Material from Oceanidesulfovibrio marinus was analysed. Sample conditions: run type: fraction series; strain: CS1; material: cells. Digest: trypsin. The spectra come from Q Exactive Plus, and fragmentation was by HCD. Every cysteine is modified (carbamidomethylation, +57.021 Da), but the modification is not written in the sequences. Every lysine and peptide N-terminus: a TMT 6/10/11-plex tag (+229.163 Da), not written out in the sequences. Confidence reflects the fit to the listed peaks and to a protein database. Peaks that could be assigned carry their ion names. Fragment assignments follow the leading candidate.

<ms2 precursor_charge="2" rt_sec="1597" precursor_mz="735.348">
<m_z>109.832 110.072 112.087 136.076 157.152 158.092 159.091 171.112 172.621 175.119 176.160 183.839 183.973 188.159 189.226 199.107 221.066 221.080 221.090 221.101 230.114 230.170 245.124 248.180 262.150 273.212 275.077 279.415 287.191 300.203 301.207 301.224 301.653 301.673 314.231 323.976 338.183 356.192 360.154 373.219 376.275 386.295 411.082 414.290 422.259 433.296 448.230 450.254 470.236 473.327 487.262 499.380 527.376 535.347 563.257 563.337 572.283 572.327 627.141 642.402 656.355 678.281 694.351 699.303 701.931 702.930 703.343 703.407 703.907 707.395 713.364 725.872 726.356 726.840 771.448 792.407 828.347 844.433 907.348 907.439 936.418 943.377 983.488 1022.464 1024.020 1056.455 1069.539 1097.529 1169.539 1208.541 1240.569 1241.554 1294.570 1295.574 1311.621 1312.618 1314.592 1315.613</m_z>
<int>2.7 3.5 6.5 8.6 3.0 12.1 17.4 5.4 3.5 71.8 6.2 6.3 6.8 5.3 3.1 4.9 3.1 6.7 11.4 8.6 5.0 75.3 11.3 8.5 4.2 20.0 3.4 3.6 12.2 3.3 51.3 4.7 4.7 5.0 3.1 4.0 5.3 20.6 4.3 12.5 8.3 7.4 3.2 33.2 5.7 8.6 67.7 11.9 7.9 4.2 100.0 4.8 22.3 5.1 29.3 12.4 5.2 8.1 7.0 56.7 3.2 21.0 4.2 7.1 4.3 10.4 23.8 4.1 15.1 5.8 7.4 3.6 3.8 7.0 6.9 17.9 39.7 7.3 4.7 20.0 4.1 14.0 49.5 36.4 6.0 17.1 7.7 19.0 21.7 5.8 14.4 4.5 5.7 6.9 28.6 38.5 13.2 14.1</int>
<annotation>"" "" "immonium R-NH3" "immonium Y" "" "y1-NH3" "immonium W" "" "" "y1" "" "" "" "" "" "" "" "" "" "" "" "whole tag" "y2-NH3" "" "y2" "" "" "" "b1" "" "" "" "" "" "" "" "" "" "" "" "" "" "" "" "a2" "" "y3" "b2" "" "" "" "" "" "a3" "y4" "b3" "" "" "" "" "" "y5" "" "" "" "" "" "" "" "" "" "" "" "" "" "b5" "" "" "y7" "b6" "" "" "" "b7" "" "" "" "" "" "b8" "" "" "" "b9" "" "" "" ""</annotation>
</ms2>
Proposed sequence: GYINDDDWSR
Confidence: 99%
Chemical formula: C61[13C]4H93N16[15N]O22
Explained intensity: 33%
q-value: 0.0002
Species: Oceanidesulfovibrio marinus
Order not fixed by the main ion series: N4-D5